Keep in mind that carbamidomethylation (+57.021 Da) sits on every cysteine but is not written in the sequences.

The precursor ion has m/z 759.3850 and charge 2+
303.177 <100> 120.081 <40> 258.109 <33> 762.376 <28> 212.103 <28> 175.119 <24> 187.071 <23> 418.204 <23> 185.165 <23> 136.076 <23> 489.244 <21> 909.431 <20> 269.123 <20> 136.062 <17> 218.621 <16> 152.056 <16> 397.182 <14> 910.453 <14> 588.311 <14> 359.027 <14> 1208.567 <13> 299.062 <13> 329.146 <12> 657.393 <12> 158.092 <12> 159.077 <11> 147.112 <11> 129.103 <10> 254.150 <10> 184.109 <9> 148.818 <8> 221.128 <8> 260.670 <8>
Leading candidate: VIPNGQFSSVAN(+0.98)AGR - 90%
Chemical formula: C65H104N20O22
Calculated monoisotopic mass: 1516.7634 Da
Precursor mass error: -5.2 ppm
Share of listed intensity explained: 67%
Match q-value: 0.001
Source protein: Calponin-homology (CH) domain-containing protein (PROFUN_01425, A0A2P6NT70)
Position in protein: 87-101
Organism: Planoprotostelium fungivorum
Assigned peaks:
- y1+, 175.119
- y3+, 303.177
- y4+, 418.204
- y5+, 489.244
- y6+, 588.311
- y8+, 762.376
- y12+, 1208.567
- y1-NH3+, 158.092
- a2+, 185.165
- internal AN(+0.98)-CO, 159.077
- internal PN-CO, 184.109
- internal AN(+0.98), 187.071
- internal PN, 212.103
- internal AN(+0.98)A, 258.109
- internal PNG, 269.123
- internal PNGQ, 397.182
- imm. F, 120.081

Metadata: Proteins were digested with trypsin. What were the spectra measured on? Q Exactive HF.